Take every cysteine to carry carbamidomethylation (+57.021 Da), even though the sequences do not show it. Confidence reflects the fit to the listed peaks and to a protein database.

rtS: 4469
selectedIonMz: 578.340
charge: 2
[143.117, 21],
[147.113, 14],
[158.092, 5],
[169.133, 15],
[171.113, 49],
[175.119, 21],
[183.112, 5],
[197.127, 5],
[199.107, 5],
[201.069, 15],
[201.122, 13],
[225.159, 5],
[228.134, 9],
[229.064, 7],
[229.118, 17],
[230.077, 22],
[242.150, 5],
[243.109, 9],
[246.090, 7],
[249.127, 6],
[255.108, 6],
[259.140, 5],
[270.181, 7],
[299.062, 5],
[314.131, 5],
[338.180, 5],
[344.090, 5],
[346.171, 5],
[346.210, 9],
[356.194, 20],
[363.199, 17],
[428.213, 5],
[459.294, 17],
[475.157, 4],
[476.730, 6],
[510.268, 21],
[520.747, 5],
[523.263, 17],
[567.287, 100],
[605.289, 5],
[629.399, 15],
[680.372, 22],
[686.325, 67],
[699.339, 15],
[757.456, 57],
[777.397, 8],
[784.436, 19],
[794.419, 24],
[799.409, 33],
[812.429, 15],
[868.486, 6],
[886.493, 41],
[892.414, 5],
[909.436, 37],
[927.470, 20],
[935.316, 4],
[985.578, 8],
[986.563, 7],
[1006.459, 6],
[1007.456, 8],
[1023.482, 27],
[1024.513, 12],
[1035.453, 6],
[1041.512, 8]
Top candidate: VAVEGAAVIAGAK, confident
Modifications: none | Formula: C51H90N14O16 | Monoisotopic mass: 1154.6659 Da | Matched intensity: 26% | Cleavages seen: 7 of 12 | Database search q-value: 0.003 | Protein match: Geranyl transferase (B9G79_17325, A0A1Z3NCL2) | Species: Bdellovibrio bacteriovorus | Measured neutral mass: 1154.665 Da | Residues the ladder does not order: V1-A2, G5-A6, A7-V8, A10-A12
Fragment matches: 757.456: y9 | 171.113: b2 | 886.493: y10 | 143.117: a2 | 459.294: y5 | 629.399: y7 | 147.113: y1 | 201.122: y2-NH3 | 346.210: y4 | 985.578: y11 | 270.181: b3 | 868.486: y10-H2O | 242.150: internal AAV

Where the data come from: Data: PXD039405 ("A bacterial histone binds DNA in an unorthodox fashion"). Sample details: organism: Bdellovibrio bacteriovorus; material: cells; extract: whole cell extract; method: Q Exactive, HCD, 120 min gradient. Protease: trypsin. The data were collected using HCD fragmentation.